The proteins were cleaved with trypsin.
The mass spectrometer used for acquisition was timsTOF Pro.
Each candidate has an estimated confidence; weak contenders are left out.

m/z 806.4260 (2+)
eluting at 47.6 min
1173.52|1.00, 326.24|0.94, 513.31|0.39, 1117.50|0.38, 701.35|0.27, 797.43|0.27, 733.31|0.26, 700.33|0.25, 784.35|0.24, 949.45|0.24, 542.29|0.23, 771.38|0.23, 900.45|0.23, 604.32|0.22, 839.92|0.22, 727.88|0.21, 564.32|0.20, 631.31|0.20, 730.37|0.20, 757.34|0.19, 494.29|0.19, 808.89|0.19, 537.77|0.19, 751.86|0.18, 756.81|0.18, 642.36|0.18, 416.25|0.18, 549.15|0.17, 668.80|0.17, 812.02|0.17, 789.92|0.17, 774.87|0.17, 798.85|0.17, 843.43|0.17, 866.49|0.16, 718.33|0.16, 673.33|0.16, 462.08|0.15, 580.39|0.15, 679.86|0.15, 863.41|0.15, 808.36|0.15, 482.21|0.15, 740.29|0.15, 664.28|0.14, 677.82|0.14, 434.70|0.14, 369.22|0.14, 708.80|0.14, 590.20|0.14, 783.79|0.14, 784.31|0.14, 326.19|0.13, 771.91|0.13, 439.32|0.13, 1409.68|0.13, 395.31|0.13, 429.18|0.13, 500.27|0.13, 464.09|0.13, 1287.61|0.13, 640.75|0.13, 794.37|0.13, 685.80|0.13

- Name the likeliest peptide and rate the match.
  * LVLLGTDEEEPQLR (confidence 0.99)

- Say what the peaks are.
  m/z 326.24: b3
m/z 416.25: y3
m/z 439.32: b4
m/z 513.31: y4
m/z 642.36: y5
m/z 771.38: y6
m/z 797.43: p-H2O++
m/z 900.45: y7
m/z 1173.52: y10

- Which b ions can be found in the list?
  b3 and b4.